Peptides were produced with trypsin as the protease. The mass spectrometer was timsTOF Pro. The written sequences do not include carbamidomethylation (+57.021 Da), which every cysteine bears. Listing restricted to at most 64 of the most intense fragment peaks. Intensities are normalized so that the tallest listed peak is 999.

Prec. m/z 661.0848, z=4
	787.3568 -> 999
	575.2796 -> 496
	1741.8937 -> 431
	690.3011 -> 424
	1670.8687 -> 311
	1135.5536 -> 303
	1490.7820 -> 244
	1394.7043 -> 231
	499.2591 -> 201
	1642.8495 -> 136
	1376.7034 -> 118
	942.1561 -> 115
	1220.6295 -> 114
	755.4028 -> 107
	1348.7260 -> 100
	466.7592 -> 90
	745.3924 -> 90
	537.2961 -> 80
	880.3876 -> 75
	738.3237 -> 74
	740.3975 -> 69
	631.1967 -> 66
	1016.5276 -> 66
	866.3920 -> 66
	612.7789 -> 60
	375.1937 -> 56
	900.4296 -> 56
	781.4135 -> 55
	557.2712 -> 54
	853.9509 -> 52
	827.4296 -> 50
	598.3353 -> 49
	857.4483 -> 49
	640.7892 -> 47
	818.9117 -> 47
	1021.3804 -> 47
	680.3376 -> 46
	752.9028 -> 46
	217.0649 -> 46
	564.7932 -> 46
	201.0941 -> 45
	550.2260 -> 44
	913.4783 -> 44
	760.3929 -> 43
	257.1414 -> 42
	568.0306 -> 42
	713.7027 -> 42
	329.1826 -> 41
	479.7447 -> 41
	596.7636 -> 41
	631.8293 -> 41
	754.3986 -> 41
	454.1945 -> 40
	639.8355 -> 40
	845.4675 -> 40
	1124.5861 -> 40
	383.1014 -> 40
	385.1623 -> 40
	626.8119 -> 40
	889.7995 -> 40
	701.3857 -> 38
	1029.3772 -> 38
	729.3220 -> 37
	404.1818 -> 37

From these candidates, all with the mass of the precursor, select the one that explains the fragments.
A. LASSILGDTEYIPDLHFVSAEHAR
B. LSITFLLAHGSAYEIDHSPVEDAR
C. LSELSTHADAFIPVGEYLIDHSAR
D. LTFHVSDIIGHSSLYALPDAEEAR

D, LTFHVSDIIGHSSLYALPDAEEAR. Matched ions (b and y): 1 for A, 0 for B, 0 for C and 13 for D.

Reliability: 0.99
Interpreted peaks:
375.1937 → y3 +EAR
575.2796 → y5 +AE
690.3011 → y6 +D
787.3568 → y7 +P
900.4296 → y8 +L
499.2591 → b4
598.3353 → b5 +V
913.4783 → b8 +SDI
1220.6295 → b11 +IGH
1394.7043 → b13 +SS
754.3986 → b14(2+) +L
1670.8687 → b15 +Y
1741.8937 → b16 +A
557.2712 → y5-18
1376.7034 → b13-18
745.3924 → b14-18(2+)
1642.8495 → a15